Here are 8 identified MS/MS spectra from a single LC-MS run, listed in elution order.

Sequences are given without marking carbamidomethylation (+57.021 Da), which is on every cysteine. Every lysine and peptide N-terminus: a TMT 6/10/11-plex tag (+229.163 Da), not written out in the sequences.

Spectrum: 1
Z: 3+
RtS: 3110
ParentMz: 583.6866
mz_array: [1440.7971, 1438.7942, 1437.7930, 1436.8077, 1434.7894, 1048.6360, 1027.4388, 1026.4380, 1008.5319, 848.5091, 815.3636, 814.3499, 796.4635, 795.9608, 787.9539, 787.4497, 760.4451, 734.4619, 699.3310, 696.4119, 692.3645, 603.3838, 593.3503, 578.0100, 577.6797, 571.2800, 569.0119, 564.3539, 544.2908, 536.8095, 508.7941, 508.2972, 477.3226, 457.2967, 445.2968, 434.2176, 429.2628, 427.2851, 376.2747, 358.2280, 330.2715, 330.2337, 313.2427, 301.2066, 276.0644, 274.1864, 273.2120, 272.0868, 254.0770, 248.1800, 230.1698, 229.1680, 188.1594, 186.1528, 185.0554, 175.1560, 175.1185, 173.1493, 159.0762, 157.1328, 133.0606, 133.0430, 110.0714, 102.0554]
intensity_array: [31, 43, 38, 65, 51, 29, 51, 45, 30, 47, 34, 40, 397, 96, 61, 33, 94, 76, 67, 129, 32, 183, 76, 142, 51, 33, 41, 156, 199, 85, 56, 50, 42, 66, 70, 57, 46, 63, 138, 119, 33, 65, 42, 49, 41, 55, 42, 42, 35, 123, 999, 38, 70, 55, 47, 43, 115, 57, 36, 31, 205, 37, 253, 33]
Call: QADKNGISTK
Est. probability: 99%
Other candidates: none
PTMs: only the fixed ones; Matched intensity: 47%; Order taken from the database: none
Peaks accounted for: 376.2747: y1; 477.3226: y2; 564.3539: y3; 734.4619: y5; 848.5091: y6; 603.3838: y7++; 696.4119: y9++; 358.2280: b1; 429.2628: b2; 544.2908: b3; 508.2972: b5++; 536.8095: b6++; 593.3503: b7++; 330.2337: a1; 577.6797: prec-H2O+++; 578.0100: prec-NH3+++; 230.1698: intact tag; 508.7941: b5++ M+1

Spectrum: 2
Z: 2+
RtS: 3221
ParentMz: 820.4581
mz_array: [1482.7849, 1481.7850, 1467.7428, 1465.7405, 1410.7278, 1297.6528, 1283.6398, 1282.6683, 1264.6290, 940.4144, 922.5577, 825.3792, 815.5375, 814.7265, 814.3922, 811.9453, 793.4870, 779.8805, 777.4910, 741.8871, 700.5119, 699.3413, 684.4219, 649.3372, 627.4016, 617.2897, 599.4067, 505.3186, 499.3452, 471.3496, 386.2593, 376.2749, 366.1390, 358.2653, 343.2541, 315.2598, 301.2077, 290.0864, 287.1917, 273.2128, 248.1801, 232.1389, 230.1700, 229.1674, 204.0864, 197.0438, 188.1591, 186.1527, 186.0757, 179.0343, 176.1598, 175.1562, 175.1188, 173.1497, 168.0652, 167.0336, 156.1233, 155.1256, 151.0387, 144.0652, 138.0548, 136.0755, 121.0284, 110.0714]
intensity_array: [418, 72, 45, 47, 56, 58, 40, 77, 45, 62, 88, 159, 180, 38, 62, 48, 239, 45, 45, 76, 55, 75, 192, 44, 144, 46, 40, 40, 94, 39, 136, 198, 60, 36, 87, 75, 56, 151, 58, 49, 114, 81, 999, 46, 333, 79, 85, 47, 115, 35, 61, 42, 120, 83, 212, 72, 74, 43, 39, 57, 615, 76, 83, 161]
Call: IKDCCEK
Est. probability: 90%
Other candidates: none
PTMs: only the fixed ones; Matched intensity: 28%; Order taken from the database: none
Peaks accounted for: 376.2749: y1; 505.3186: y2; 825.3792: y4; 940.4144: y5; 1297.6528: y6; 649.3372: y6++; 343.2541: b1; 700.5119: b2; 815.5375: b3; 358.2653: y1-H2O; 315.2598: a1; 811.9453: prec-NH3++; 230.1700: intact tag

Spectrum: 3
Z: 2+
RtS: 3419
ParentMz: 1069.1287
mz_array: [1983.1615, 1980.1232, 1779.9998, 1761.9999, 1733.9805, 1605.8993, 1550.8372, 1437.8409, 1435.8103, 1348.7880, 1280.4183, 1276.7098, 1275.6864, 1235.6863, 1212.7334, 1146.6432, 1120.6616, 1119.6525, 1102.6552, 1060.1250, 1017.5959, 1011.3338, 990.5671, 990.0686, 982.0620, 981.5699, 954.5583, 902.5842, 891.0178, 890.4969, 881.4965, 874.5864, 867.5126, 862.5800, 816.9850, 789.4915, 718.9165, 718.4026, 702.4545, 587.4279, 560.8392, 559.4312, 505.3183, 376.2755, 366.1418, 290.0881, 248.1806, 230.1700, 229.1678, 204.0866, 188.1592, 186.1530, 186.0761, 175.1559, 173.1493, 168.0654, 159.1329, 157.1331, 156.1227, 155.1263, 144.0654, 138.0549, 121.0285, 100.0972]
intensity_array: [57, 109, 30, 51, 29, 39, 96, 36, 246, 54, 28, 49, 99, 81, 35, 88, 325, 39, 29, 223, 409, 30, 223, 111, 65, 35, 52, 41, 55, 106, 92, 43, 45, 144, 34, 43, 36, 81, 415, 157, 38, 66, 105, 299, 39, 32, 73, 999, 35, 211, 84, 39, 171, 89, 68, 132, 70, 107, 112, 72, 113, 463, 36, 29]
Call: KDSLDEEKEK
Est. probability: 99%
Other candidates: none
PTMs: only the fixed ones; Matched intensity: 57%; Order taken from the database: none
Peaks accounted for: 376.2755: y1; 505.3183: y2; 862.5800: y3; 1120.6616: y5; 560.8392: y5++; 1235.6863: y6; 1348.7880: y7; 1435.8103: y8; 718.4026: y8++; 1550.8372: y9; 587.4279: b1; 702.4545: b2; 789.4915: b3; 902.5842: b4; 1017.5959: b5; 1146.6432: b6; 1275.6864: b7; 816.9850: b8++; 1761.9999: b9; 881.4965: b9++; 1102.6552: y5-H2O; 559.4312: a1; 1060.1250: prec-H2O++; 230.1700: intact tag

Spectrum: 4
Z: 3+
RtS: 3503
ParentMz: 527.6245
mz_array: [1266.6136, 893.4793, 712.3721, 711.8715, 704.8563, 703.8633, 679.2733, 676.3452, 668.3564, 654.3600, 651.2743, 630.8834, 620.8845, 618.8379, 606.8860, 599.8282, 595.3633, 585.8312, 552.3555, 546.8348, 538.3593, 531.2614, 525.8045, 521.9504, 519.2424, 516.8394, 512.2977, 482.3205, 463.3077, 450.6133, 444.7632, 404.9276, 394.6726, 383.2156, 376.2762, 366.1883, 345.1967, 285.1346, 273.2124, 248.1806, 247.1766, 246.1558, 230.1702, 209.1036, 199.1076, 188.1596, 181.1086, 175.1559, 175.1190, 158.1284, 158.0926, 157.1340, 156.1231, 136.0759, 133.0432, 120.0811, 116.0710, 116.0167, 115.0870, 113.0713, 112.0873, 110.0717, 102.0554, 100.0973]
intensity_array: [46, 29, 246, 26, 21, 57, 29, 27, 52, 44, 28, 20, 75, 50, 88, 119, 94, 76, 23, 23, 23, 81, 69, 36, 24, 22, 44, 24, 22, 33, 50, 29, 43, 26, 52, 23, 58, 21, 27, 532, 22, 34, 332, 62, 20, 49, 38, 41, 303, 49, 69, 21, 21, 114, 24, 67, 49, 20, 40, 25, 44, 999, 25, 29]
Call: DADKYFHAR
Est. probability: 99%
Other candidates: none
PTMs: only the fixed ones; Matched intensity: 54%; Order taken from the database: A2-D3, Y5-F6
Peaks accounted for: 175.1190: y1; 246.1558: y2; 383.2156: y3; 525.8045: y6++; 618.8379: y8++; 345.1967: b1; 531.2614: b3; 444.7632: b4++; 599.8282: b6++; 668.3564: b7++; 158.0926: y1-NH3; 366.1883: y3-NH3; 521.9504: prec-NH3+++; 181.1086: internal HA-CO; 209.1036: internal HA; 285.1346: internal FH; 110.0717: imm. H; 112.0873: imm. R-NH3; 120.0811: imm. F; 136.0759: imm. Y; 230.1702: intact tag

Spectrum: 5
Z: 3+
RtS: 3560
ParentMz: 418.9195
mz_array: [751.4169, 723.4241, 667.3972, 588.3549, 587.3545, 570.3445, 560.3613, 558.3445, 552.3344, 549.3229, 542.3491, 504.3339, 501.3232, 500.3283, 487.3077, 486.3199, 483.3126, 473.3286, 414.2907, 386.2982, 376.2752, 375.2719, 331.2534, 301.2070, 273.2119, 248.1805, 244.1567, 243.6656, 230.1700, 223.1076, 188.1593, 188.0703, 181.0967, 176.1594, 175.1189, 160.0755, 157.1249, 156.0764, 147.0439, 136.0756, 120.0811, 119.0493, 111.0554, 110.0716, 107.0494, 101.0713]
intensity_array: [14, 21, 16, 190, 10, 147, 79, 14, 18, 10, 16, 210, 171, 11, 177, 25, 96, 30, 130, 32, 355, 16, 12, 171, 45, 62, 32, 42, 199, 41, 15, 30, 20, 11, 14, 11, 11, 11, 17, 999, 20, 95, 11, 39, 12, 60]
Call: ALSSYQK
Est. probability: 99%
Other candidates: none
PTMs: only the fixed ones; Matched intensity: 85%; Order taken from the database: none
Peaks accounted for: 376.2752: y1; 504.3339: y2; 667.3972: y3; 301.2070: b1; 414.2907: b2; 501.3232: b3; 588.3549: b4; 751.4169: b5; 486.3199: y2-H2O; 487.3077: y2-NH3; 244.1567: y2-NH3++; 483.3126: b3-H2O; 570.3445: b4-H2O; 273.2119: a1; 386.2982: a2; 473.3286: a3; 560.3613: a4; 723.4241: a5; 101.0713: imm. Q; 136.0756: imm. Y; 230.1700: intact tag

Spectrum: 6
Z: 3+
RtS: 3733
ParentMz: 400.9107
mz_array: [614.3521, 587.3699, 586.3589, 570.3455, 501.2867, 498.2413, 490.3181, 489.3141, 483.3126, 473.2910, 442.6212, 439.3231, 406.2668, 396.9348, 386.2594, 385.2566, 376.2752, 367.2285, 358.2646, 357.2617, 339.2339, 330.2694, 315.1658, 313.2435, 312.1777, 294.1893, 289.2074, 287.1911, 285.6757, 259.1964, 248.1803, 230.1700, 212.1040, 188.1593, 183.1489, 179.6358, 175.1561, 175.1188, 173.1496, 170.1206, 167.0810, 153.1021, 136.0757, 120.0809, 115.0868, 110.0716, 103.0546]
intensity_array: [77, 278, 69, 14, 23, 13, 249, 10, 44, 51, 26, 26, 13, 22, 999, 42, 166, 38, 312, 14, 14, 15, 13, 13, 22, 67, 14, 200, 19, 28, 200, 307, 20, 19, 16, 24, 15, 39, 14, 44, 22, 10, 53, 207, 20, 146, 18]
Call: GVPMPNK
Est. probability: 99%
Other candidates: none
PTMs: only the fixed ones; Matched intensity: 71%; Order taken from the database: none
Peaks accounted for: 376.2752: y1; 490.3181: y2; 587.3699: y3; 294.1893: y3++; 287.1911: b1; 386.2594: b2; 483.3126: b3; 614.3521: b4; 473.2910: y2-NH3; 570.3455: y3-NH3; 285.6757: y3-NH3++; 259.1964: a1; 358.2646: a2; 586.3589: a4; 212.1040: internal PN; 230.1700: intact tag

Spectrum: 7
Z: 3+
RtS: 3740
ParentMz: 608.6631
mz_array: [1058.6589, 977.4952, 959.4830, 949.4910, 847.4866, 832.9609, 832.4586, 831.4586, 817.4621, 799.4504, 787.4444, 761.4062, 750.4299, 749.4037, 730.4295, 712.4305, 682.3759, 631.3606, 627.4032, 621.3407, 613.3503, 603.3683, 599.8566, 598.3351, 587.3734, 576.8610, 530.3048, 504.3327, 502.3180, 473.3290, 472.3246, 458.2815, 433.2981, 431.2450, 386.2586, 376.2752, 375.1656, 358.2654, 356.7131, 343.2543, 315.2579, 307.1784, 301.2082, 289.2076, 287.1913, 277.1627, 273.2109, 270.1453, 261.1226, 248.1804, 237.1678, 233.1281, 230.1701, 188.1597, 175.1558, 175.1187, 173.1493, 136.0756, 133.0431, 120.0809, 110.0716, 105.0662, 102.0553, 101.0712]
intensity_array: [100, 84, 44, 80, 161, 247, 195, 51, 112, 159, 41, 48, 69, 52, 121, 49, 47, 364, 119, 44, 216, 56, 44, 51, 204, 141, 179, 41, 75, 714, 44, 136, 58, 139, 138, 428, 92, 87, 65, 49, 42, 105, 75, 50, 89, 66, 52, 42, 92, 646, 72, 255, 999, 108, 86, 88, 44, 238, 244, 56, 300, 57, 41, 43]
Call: GGSVTVSCPYNPK
Est. probability: 99%
Other candidates: none
PTMs: only the fixed ones; Matched intensity: 53%; Order taken from the database: G2-S3, V4-T5
Peaks accounted for: 376.2752: y1; 473.3290: y2; 237.1678: y2++; 587.3734: y3; 750.4299: y4; 847.4866: y5; 287.1913: b1; 431.2450: b3; 631.3606: b5; 730.4295: b6; 817.4621: b7; 977.4952: b8; 358.2654: y1-H2O; 613.3503: b5-H2O; 799.4504: b7-H2O; 959.4830: b8-H2O; 603.3683: a5; 949.4910: a8; 375.1656: internal PYN; 133.0431: imm. C(cam); 136.0756: imm. Y; 230.1701: intact tag

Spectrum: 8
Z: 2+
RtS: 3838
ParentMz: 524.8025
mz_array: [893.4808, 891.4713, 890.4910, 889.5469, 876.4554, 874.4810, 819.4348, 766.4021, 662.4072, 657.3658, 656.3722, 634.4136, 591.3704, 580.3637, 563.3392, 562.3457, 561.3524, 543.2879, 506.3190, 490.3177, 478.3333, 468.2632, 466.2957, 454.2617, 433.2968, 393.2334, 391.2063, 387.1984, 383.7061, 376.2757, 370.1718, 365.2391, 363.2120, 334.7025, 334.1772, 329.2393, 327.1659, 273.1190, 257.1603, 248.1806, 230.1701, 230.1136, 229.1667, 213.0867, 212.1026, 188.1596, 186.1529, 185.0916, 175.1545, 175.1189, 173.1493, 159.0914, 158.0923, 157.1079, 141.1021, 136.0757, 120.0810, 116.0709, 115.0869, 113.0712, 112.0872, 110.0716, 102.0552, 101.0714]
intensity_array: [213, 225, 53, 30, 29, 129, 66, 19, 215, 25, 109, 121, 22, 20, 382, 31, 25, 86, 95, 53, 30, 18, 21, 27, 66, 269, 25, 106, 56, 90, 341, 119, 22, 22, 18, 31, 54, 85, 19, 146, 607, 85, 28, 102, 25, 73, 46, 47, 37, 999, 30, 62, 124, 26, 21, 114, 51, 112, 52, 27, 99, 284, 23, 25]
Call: YIGVPDR
Est. probability: 95%
Other candidates: none
PTMs: only the fixed ones; Matched intensity: 63%; Order taken from the database: P5-D6
Peaks accounted for: 175.1189: y1; 387.1984: y3; 543.2879: y5; 656.3722: y6; 393.2334: b1; 506.3190: b2; 563.3392: b3; 662.4072: b4; 874.4810: b6; 157.1079: y1-H2O; 158.0923: y1-NH3; 273.1190: y2-NH3; 370.1718: y3-NH3; 365.2391: a1; 634.4136: a4; 185.0916: internal PD-CO; 213.0867: internal PD; 112.0872: imm. R-NH3; 136.0757: imm. Y; 230.1701: intact tag

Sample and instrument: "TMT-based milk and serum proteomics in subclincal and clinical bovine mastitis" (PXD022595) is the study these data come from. Origin (species): Bos taurus. BCA protein assay; 35 µg protein reduced (DTT), alkylated (IAA), acetone-precipitated, trypsin-digested; TMT sixplex labelling with pooled internal standard; DDA LC-MS/MS on Q Exactive. Protease for the digest: trypsin. MS/MS acquired on Q Exactive.